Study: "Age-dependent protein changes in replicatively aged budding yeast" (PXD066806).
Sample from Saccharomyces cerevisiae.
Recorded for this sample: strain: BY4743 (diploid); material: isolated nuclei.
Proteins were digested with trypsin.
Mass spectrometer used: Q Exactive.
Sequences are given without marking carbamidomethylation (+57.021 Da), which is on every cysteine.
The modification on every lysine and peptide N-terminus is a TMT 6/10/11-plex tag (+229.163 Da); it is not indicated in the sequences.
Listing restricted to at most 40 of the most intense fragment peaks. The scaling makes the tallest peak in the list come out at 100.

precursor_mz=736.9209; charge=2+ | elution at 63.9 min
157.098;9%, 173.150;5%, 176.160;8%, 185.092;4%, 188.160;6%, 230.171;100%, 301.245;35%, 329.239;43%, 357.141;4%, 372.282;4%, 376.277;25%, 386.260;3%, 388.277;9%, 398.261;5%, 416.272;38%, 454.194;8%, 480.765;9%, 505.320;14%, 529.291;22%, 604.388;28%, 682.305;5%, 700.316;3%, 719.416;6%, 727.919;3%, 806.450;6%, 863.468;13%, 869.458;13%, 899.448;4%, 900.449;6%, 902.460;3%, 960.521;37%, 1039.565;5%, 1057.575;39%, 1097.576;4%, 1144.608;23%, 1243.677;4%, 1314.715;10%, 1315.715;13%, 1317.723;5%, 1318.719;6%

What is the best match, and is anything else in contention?
VSPPGSDVEK
Assignment confidence: very high, 99%
Alternatives: -

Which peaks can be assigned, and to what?
y1 = 376.277 | y2 = 505.320 | y3 = 604.388 | y4 = 719.416 | y5 = 806.450 | y6 = 863.468 | y7 = 960.521 | y7^2 = 480.765 | y8 = 1057.575 | y8^2 = 529.291 | y9 = 1144.608 | b1 = 329.239 | b2 = 416.272 | b7 = 869.458 | b9 = 1097.576 | y8-H2O = 1039.565 | b2-H2O = 398.261 | a1 = 301.245 | a2 = 388.277 | parent-H2O^2 = 727.919 | internal-SP-CO = 157.098 | internal-SP = 185.092 | internal-PGSD = 357.141 | internal-PPGSD = 454.194 | whole tag = 230.171